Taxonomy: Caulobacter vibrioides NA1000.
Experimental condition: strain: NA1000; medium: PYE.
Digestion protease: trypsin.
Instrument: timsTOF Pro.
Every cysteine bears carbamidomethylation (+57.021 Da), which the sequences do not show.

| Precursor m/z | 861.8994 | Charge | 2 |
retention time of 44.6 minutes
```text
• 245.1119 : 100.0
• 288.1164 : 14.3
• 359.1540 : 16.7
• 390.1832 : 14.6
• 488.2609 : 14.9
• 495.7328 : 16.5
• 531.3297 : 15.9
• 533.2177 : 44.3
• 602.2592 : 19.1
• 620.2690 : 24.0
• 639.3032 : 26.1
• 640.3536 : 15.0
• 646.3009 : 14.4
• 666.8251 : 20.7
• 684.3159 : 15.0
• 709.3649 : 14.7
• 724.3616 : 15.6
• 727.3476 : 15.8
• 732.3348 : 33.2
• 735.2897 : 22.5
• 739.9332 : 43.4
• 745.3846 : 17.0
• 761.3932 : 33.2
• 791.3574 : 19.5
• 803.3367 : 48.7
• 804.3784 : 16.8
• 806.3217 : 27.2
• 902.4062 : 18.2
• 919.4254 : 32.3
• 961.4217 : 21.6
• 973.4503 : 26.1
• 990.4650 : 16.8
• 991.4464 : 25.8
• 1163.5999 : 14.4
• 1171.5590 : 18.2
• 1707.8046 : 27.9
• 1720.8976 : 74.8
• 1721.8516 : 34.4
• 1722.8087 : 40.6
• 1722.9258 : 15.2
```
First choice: TDAQGFDALASLSSNPE [99%]
Modifications: none
Molecular formula: C72H111N19O30
Share of listed intensity explained: 35%
Taxon: Caulobacter vibrioides
Measured neutral mass: 1721.784 Da
Cleavage: one end was not made by the enzyme
Residues whose order the peaks leave open: T1-A3, Q4-F6, P16-E17
Ions assigned:
```text
• 245.1119 : 100.0 = y2
• 288.1164 : 14.3 = b3
• 359.1540 : 16.7 = y3
• 390.1832 : 14.6 = unknown
• 488.2609 : 14.9 = unknown
• 495.7328 : 16.5 = unknown
• 531.3297 : 15.9 = unknown
• 533.2177 : 44.3 = y5
• 602.2592 : 19.1 = b6-18
• 620.2690 : 24.0 = b6
• 639.3032 : 26.1 = unknown
• 640.3536 : 15.0 = unknown
• 646.3009 : 14.4 = y6
• 666.8251 : 20.7 = unknown
• 684.3159 : 15.0 = unknown
• 709.3649 : 14.7 = unknown
• 724.3616 : 15.6 = unknown
• 727.3476 : 15.8 = unknown
• 732.3348 : 33.2 = unknown
• 735.2897 : 22.5 = b7
• 739.9332 : 43.4 = unknown
• 745.3846 : 17.0 = unknown
• 761.3932 : 33.2 = unknown
• 791.3574 : 19.5 = unknown
• 803.3367 : 48.7 = unknown
• 804.3784 : 16.8 = y8
• 806.3217 : 27.2 = b8
• 902.4062 : 18.2 = b9-17
• 919.4254 : 32.3 = b9
• 961.4217 : 21.6 = unknown
• 973.4503 : 26.1 = unknown
• 990.4650 : 16.8 = b10
• 991.4464 : 25.8 = unknown
• 1163.5999 : 14.4 = unknown
• 1171.5590 : 18.2 = unknown
• 1707.8046 : 27.9 = unknown
• 1720.8976 : 74.8 = unknown
• 1721.8516 : 34.4 = unknown
• 1722.8087 : 40.6 = unknown
• 1722.9258 : 15.2 = unknown
```